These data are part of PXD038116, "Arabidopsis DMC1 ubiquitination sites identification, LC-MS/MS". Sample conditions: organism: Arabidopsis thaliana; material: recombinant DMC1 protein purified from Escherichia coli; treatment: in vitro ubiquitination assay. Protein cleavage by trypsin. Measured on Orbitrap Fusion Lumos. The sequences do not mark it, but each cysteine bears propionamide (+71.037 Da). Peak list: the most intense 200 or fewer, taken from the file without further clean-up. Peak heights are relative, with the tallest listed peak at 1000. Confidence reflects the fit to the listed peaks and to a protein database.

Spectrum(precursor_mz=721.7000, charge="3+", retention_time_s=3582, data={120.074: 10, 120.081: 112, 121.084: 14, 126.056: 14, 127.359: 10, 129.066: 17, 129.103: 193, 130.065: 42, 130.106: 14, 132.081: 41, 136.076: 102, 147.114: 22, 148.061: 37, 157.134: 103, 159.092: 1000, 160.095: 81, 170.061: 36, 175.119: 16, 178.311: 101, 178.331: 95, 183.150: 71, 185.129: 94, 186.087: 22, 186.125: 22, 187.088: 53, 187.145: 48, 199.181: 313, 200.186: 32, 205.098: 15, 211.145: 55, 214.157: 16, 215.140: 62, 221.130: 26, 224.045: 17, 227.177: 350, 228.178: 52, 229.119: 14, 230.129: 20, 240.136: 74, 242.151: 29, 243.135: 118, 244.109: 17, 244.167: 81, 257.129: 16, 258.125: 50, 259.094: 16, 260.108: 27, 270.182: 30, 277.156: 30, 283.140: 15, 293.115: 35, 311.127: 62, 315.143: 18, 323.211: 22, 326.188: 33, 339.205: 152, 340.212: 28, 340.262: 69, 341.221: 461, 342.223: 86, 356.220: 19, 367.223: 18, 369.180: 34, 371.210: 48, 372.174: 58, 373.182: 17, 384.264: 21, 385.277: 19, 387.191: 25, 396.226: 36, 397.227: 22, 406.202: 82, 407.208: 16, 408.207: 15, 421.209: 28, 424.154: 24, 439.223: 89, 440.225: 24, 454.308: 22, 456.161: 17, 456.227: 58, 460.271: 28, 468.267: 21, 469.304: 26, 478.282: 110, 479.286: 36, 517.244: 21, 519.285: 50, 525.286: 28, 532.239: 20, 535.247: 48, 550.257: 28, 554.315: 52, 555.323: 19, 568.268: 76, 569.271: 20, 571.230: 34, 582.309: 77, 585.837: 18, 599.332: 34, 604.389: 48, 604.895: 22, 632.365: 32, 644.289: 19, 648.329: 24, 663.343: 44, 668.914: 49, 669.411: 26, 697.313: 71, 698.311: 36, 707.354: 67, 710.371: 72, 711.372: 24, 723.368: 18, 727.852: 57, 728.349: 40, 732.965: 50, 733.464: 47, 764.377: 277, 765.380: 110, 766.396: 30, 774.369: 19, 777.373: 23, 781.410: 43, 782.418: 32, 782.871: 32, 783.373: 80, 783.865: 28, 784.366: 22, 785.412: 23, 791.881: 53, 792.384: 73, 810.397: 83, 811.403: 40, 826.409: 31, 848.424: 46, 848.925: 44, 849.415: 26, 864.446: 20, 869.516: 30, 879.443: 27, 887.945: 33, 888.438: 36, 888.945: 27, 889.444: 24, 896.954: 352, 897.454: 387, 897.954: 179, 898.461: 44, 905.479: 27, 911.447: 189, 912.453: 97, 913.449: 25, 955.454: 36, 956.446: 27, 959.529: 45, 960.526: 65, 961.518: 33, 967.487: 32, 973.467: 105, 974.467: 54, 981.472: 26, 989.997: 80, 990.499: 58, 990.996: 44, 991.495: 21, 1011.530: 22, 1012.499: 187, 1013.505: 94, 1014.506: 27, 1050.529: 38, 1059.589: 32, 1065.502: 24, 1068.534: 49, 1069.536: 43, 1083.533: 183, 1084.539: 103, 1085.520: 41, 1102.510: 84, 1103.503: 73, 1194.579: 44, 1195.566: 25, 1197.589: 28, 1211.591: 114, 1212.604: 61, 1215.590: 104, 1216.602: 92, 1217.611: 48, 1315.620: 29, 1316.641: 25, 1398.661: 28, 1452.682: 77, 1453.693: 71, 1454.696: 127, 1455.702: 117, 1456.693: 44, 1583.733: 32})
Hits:
1. IAWPLQGWQATFGGGDHPPK	very high
Chemical formula: C102H143N27O26
Calculated monoisotopic mass: 2162.0698 Da
Mass error: +3.9 ppm
Intensity explained: 55%
Termini: one end was not made by the enzyme
Fragment matches:
159.09 → imm. W
341.22 → y3
897.45 → y17++ iso1
896.95 → y17++
764.38 → y8
129.10 → y1-H2O
911.45 → y9
1012.50 → y10
1083.53 → y11
897.95 → y17++ iso2
339.21 → PLQ internal
1454.70 → y14
1455.70 → y14 iso1
1211.59 → y12
120.08 → imm. F
765.38 → y8 iso1
478.28 → y4
157.13 → a2
1084.54 → y11 iso1
912.45 → y9 iso1
1013.51 → y10 iso1
185.13 → b2
342.22 → y3 iso1
244.17 → y2
160.10 → imm. W iso1
990.00 → y18++
783.37 → y15-NH3++
582.31 → PLQGW internal
792.38 → y15++ iso1
710.37 → PLQGWQ internal
183.15 → PL-CO internal
707.35 → y7
1212.60 → y12 iso1
456.23 → y9++
372.17 → QGW internal
990.50 → y18++ iso1
727.85 → y14++
211.15 → PL internal
791.88 → y15++
258.13 → AW internal
371.21 → b3
848.42 → y16++
991.00 → y18++ iso2
1456.69 → y14 iso2
898.46 → y17++ iso3
848.93 → y16++ iso1
728.35 → y14++ iso1
396.23 → PLQG internal
479.29 → y4 iso1
887.95 → y17-H2O++
782.87 → y15-H2O++
242.15 → LQ internal
525.29 → WPLQ internal
340.21 → PLQ internal iso1
460.27 → y4-H2O
1014.51 → y10 iso2
981.47 → y18-NH3++
913.45 → y9 iso2
711.37 → PLQGWQ internal iso1
397.23 → WPL internal
323.21 → y3-H2O
147.11 → y1
991.50 → y18++ iso3
468.27 → b4
244.11 → GW internal
214.16 → LQ-CO internal
205.10 → FG internal
121.08 → imm. F iso1
130.11 → y1-H2O iso1